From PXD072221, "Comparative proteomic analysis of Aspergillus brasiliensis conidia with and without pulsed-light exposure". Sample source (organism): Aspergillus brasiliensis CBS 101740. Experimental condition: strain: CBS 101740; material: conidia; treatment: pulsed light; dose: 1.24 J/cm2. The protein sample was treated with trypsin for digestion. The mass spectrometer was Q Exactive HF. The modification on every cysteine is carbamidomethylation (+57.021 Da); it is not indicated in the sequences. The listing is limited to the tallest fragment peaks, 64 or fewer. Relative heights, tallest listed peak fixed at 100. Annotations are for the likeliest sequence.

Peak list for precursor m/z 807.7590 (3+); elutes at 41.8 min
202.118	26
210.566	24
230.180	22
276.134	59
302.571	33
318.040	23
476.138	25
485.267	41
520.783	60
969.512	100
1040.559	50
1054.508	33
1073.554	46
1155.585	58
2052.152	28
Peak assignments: 969.512 -> y8; 485.267 -> y8^2; 1040.559 -> y9 +A; 520.783 -> y9^2; 1155.585 -> y10 +D; 1073.554 -> y19^2; 276.134 -> b2 +FQ; 1054.508 -> b9
Best match: FQTGKYEVTVIDAPGHRDFIK - 0.90
Elemental formula: C111H169N29O32
Mass error: +2.6 ppm
Intensity explained: 71%
Backbone bonds with an ion: 5 of 20
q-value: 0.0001
Protein match: Elongation factor 1-alpha (ASPBRDRAFT_180763, A0A1L9UG37)
Residues: 81-101